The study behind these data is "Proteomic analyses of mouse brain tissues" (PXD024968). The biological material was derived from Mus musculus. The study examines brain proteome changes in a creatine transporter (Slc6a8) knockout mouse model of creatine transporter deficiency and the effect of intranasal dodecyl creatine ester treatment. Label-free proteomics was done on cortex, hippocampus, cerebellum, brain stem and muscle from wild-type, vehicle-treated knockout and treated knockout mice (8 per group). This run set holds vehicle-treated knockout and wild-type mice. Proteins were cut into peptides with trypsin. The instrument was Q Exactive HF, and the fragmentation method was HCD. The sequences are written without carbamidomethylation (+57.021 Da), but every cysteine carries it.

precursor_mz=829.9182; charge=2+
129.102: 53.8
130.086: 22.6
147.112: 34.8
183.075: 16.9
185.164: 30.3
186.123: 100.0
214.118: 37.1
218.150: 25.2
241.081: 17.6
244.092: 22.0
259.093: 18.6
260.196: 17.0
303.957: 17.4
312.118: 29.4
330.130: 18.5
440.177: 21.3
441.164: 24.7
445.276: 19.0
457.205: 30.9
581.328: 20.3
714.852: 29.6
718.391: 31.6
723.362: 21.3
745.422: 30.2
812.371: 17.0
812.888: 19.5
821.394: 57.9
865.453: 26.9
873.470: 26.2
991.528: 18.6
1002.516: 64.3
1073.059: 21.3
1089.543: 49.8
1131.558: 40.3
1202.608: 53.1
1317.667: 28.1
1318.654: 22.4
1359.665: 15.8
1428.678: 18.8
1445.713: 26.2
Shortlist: {"NVQDISHFHSSFLK": "99%"}
Mods: none; Calculated monoisotopic mass: 1657.8213 Da; Precursor mass error: +0.4 ppm; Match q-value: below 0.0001; Precursor neutral mass: 1657.822 Da
What each peak is:
147.112	y1
260.196	y2
581.328	y5
718.391	y6
865.453	y7
1002.516	y8
1089.543	y9
1317.667	y11
1445.713	y12
723.362	y12++
214.118	b2
457.205	b4
129.102	y1-H2O
130.086	y1-NH3
1428.678	y12-NH3
714.852	y12-NH3++
440.177	b4-NH3
186.123	a2
821.394	precursor-NH3++
244.092	internal QD